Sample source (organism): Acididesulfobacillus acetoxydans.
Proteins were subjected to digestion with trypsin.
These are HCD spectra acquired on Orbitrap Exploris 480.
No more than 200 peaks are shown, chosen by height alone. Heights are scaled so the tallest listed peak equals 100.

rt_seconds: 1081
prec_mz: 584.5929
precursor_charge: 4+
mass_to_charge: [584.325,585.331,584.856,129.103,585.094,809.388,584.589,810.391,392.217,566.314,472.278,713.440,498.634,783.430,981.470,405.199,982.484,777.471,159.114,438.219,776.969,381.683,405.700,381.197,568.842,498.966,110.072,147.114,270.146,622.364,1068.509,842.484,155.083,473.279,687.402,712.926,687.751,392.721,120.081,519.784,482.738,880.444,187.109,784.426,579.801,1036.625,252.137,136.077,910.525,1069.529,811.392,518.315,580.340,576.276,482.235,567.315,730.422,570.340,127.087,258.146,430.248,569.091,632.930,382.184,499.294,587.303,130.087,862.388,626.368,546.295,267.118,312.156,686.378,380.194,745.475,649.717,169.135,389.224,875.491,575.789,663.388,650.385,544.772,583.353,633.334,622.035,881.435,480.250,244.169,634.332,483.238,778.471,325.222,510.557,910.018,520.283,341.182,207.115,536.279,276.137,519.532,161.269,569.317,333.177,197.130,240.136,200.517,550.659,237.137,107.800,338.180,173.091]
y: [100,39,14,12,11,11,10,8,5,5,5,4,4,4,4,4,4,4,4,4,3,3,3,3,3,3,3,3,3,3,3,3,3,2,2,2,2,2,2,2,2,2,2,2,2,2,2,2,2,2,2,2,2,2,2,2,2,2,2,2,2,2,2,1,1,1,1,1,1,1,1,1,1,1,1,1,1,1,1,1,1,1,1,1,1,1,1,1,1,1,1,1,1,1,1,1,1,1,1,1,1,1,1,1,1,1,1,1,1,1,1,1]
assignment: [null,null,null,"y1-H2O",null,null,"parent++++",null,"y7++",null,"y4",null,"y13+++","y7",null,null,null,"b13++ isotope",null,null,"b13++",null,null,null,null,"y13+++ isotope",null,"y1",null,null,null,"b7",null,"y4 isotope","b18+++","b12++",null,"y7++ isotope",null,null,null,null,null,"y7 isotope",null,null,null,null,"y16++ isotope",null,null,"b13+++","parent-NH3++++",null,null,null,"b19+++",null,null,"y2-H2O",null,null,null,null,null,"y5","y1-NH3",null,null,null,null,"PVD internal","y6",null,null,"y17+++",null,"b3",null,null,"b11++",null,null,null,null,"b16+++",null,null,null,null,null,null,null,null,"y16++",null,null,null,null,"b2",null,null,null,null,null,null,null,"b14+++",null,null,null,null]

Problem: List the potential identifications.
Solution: {"M[+15.9949]KIKPLDDRVLVKPVDPVEK": "99%"}

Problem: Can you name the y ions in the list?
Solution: y1, y4, y5, y6, y7, y13, y16 and y17.